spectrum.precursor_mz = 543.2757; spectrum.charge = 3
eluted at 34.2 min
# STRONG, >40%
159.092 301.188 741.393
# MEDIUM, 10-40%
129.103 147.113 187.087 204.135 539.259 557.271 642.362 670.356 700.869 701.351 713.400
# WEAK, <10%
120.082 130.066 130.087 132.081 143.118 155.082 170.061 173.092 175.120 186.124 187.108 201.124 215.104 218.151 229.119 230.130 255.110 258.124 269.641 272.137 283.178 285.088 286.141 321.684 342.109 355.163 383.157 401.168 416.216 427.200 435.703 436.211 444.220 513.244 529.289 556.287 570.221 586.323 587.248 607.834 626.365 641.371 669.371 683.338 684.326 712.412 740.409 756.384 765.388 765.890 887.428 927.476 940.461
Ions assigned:
- 147.113: y1 +K
- 204.135: y2 +G
- 301.188: y3 +P
- 416.216: y4 +D
- 586.323: y6 +GL
- 701.351: y7 +D
- 887.428: y8 +W
- 444.220: y8²⁺
- 272.137: b2 +N[Deamidated]R
- 557.271: b5 +PTS
- 670.356: b6 +I
- 741.393: b7 +A
- 927.476: b8 +W
- 129.103: y1-H2O
- 130.087: y1-NH3
- 186.124: y2-H2O
- 187.108: y2-NH3
- 283.178: y3-H2O
- 683.338: y7-H2O
- 684.326: y7-NH3
- 435.703: y8-NH3²⁺
- 940.461: y9-H2O
- 255.110: b2-NH3
- 539.259: b5-H2O
- 513.244: b9-NH3²⁺
- 642.362: a6
- 713.400: a7
- 155.082: PG internal
- 201.124: SI internal
- 229.119: LD internal
- 230.130: AW-CO internal
- 258.124: AW internal
- 286.141: PTS internal
- 401.168: DGLD internal
- 159.092: imm W
Best match: N[Deamidated]RPTSIAWDGLDPGK (confidence 99%)
Calculated monoisotopic mass: 1626.8002 Da; Mass error: +3.1 ppm; Bond coverage: 10 of 14; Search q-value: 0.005; Observed mass: 1626.805 Da; Residues the ladder does not order: N1-R2, P3-S5, G10-L11

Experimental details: Cleaved with trypsin. MS/MS acquired on Q Exactive HF.